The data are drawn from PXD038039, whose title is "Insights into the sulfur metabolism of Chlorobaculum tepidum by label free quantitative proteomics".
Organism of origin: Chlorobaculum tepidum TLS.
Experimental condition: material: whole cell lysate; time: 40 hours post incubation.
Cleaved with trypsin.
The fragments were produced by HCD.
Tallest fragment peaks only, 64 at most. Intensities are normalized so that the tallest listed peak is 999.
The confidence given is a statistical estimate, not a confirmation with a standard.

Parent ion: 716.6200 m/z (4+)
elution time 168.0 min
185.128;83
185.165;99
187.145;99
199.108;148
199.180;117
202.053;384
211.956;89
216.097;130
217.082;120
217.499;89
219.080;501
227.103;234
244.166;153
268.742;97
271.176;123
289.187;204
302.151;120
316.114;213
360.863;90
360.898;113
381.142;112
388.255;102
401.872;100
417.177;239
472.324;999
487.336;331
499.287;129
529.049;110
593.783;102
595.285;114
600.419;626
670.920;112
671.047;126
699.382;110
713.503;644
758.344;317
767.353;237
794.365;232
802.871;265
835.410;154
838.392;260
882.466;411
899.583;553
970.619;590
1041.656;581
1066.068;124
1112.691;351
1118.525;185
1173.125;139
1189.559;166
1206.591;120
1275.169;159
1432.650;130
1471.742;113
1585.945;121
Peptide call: AM[+15.9949]PGFDVYRPADANETAAAWLLALKR
Conf.: 90%
Competing matches: n/a
Chemical formula: C129H199N35O37S | Precursor mass error: +0.8 ppm | Explained intensity: 40% | Protein: Transketolase (tkt, Q8KBB9) | Protein's organism: Chlorobaculum tepidum
Assigned peaks: 219.080: b2+, 302.151: internal-PGF, 417.177: internal-PGFD, 487.336: y4+, 600.419: y5+, 713.503: y6+, 882.466: y24+++, 899.583: y7+, 970.619: y8+, 1041.656: y9+, 1112.691: y10+